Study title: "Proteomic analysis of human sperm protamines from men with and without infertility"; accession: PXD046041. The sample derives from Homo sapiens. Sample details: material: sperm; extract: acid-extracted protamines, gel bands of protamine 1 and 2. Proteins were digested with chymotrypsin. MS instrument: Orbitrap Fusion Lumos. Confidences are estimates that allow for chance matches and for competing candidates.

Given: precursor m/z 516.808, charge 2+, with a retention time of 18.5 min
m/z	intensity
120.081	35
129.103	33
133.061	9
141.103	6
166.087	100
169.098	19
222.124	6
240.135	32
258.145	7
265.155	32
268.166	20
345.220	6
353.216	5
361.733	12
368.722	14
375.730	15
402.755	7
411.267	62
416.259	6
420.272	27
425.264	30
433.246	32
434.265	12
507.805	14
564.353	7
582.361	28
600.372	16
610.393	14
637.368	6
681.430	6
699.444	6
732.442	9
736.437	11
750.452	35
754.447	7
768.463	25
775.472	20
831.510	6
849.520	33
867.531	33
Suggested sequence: EKTKIPAVF 99%
Modifications: none; Elemental formula: C49H81N11O13; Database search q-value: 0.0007; Taxon: Bos taurus; Termini: one end was not made by the enzyme
What each peak is: 120.081 imm. F, 141.103 int PA-CO, 166.087 y_1, 169.098 int PA, 240.135 b_2-H2O, 258.145 b_2, 265.155 y_2, 268.166 int PAV, 375.730 b_7-H2O++, 425.264 b_8-H2O++, 433.246 y_4, 434.265 b_8++, 507.805 parent-H2O++, 582.361 b_5-H2O, 600.372 b_5, 750.452 b_7-H2O, 768.463 b_7, 775.472 y_7, 849.520 b_8-H2O, 867.531 b_8